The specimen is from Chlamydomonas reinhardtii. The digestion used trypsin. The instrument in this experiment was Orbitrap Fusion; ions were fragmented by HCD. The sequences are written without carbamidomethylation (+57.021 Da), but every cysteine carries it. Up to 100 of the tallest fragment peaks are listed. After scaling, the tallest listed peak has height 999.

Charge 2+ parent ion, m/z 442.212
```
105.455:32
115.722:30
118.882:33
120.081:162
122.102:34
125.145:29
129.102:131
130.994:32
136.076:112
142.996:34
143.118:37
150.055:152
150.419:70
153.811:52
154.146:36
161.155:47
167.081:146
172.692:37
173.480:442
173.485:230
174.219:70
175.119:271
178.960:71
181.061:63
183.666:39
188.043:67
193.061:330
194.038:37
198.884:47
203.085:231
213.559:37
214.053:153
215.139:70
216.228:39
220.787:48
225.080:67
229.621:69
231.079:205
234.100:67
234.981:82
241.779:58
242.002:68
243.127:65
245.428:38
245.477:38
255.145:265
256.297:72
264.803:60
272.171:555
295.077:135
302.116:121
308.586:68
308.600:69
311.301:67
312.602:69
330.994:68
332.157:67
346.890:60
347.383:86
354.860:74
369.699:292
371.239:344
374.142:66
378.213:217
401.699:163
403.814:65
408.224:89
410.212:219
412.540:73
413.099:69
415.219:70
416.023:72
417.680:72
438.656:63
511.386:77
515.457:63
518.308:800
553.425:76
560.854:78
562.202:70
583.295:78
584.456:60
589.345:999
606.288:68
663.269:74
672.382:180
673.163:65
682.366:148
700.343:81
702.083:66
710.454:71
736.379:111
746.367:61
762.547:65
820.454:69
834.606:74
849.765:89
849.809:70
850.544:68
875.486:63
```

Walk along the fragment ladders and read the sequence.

Charge 2+ and m/z 442.212 put the neutral mass of the precursor at 882.409 Da.

y series (read from the C-terminus; start 19.018, water plus a proton):
y1 175.119: +156.101 = R
y2 272.171: +97.052 = P
y3 371.239: +99.068 = V
y4 518.308: +147.069 = F
y5 589.345: +71.037 = A
y6 736.379: +147.034 = M(+15.99)
Between the last y ion and the whole peptide (MH+): 147.04 = M(+15.99)

So the match is M[Oxidation]M[Oxidation]AFVPR, and its mass works out to 882.409 Da.

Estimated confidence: 0.99
Fragment annotation:
m/z 120.081: immonium F
m/z 175.119: y1
m/z 231.079: b2-CH4SO
m/z 255.145: y2-NH3
m/z 272.171: y2
m/z 295.077: b2
m/z 302.116: b3-CH4SO
m/z 371.239: y3
m/z 410.212: precursor-CH4SO^2+
m/z 518.308: y4
m/z 589.345: y5
m/z 672.382: y6-CH4SO
m/z 736.379: y6